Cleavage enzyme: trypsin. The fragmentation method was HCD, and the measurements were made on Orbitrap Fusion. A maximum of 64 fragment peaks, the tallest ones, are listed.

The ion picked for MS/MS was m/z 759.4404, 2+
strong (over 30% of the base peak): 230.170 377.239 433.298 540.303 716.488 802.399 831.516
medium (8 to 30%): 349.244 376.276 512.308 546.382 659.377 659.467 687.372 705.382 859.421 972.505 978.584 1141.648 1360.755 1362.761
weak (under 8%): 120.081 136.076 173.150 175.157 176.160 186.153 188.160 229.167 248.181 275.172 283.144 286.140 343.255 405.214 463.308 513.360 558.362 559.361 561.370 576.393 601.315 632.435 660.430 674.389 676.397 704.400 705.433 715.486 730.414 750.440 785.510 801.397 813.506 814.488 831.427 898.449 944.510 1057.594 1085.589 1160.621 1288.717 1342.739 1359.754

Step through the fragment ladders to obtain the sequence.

For precursor m/z 759.4404 and charge 2+: neutral mass 1516.866 Da.

y-ion ladder, read starting at the C-terminus, from H2O plus a proton (19.018):
y1 376.276: +357.258 = K(+229.16)
y2 433.298: +57.022 = G
y3 546.382: +113.084 = L/I
y4 659.467: +113.085 = L/I
y5 716.488: +57.021 = G
y6 831.516: +115.028 = D
y7 978.584: +147.068 = F
y8 1141.648: +163.064 = Y
Difference between MH+ and the last y ion: 376.23 = F with the terminal +229.16

The b ions, taken from the N-terminus, build up from a proton (1.007):
b1 377.239: +376.232 = F with the terminal +229.16
b2 540.303: +163.064 = Y
b3 687.372: +147.069 = F
b4 802.399: +115.027 = D
b5 859.421: +57.022 = G
b6 972.505: +113.084 = L/I
b7 1085.589: +113.084 = L/I
End of the b ladder to MH+ - H2O: 414.27 = possibly G + K(+229.16)

The matching peptide is [TMT6plex]-FYFDGLIGK[TMT6plex]; 1516.870 Da is its calculated mass. Telling L from I takes more than these masses.

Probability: 99%
Marked peaks:
- y1 +K[TMT6plex], 376.276
- y2 +G, 433.298
- y3 +I, 546.382
- y4 +L, 659.467
- y5 +G, 716.488
- y6 +D, 831.516
- y7 +F, 978.584
- y8 +Y, 1141.648
- b1 +[TMT6plex]-F, 377.239
- b2 +Y, 540.303
- b3 +F, 687.372
- b4 +D, 802.399
- b5 +G, 859.421
- b6 +L, 972.505
- b7 +I, 1085.589
- y6-18, 813.506
- y6-17, 814.488
- a1, 349.244
- a2, 512.308
- a3, 659.377
- a5, 831.427
- a6, 944.510
- a7, 1057.594
- p-18^2, 750.440
- int DGL, 286.140
- imm(F), 120.081
- imm(Y), 136.076
- tag ion, 230.170
Probably mixed in: [TMT6plex]-GDAQPAEIDM[Oxidation]LWEISK[TMT6plex]/3 at m/z 759.73, with y2 463.308, y3 576.393, b4 601.315, y4 705.433, b7 898.449